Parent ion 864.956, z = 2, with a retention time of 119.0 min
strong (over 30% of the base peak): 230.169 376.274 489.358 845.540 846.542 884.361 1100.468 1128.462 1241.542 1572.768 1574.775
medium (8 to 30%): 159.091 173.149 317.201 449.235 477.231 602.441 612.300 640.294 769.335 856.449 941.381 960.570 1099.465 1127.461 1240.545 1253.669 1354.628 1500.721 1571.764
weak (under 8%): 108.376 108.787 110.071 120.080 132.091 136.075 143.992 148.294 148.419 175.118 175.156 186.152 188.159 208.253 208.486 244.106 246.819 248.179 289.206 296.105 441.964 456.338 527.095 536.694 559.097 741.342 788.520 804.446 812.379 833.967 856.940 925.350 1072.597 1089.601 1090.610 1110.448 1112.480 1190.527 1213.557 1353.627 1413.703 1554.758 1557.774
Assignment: [+229.1629]-SC[+57.0215]YEDGWLIK[+229.1629] [99%]
Mods: a TMT 6/10/11-plex tag on the N-terminus, carbamidomethylation on C2 and a TMT 6/10/11-plex tag on K10; Formula: C73[13C]8H123N15[15N]2O22S; Monoisotopic mass: 1727.8958 Da; Intensity explained: 59%; Backbone bonds with an ion: 9 of 9; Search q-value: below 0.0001; Protein match: Glycine cleavage system H protein (GCSH, A0ABI7WT39); Residues: 182-191; Taxon: Felis catus; Measured neutral mass: 1727.897 Da
Fragment matches: Imm-Y 136.075, Imm-W 159.091, cleaved tag 230.169, int GW 244.106, a1 289.206, b1 317.201, y1 376.274, a2 449.235, b2 477.231, y2 489.358, y3 602.441, a3 612.300, b3 640.294, a4 741.342, b4 769.335, y4 788.520, y5 845.540, y5+i 846.542, b5 884.361, b6 941.381, y6 960.570, y7 1089.601, a7 1099.465, b7 1127.461, b8 1240.545, b9 1353.627

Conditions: Sample: Felis catus. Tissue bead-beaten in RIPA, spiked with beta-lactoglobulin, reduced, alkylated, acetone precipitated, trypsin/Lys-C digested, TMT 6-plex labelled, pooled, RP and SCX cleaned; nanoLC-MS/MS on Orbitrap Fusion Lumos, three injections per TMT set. The sample: material: kidney cortex. Cleaved with trypsin. For these measurements the instrument was Orbitrap Fusion Lumos.